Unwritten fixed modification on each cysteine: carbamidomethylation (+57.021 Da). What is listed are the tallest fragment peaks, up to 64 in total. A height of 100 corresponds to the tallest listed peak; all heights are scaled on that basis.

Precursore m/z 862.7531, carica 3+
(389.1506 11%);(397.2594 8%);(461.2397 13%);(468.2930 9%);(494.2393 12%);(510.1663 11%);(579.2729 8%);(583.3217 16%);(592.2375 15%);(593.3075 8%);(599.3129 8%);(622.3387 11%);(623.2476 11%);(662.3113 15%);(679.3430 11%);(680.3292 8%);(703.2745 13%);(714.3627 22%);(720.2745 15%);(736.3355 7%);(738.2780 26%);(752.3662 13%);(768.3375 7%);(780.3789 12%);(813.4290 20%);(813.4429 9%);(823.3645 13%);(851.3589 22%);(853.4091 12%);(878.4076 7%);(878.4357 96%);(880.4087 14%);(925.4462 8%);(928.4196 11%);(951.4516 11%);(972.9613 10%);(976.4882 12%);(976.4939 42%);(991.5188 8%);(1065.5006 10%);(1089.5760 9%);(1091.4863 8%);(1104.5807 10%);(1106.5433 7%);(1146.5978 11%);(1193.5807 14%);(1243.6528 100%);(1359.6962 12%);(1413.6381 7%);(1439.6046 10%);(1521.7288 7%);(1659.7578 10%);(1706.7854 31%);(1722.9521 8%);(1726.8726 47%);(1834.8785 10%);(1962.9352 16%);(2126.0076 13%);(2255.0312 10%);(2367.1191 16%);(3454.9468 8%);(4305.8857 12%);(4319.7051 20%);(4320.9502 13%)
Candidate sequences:
  AFLEYQQANYDPGIFVM(+15.99)DAHLK (0.99)
Chemical formula: C119H172N28O35S | Precursor error: +4.4 ppm | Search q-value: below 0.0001 | Observed mass: 2585.237 Da | Order not shown by the fragments: A1-L3, Y10-D11, F15-M17, H20-K22
Interpreted peaks: y11 at 1243.6528, y8 at 976.4939, y17 at 1962.9352, y5 at 583.3217, b7 at 880.4087, b6 at 752.3662, y18 at 2126.0076, b4 at 461.2397, b8 at 951.4516, y10 at 1146.5978, y19 at 2255.0312, y16 at 1834.8785, b9 at 1065.5006, y17-H2O^2 at 972.9613, y9 at 1089.5760, y4 at 468.2930, y3 at 397.2594, y13 at 1521.7288

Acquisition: The sample comes from Adineta vaga. Recorded for this sample: material: whole animal soluble protein extract. The proteins were cleaved with trypsin. These spectra were measured on timsTOF Pro.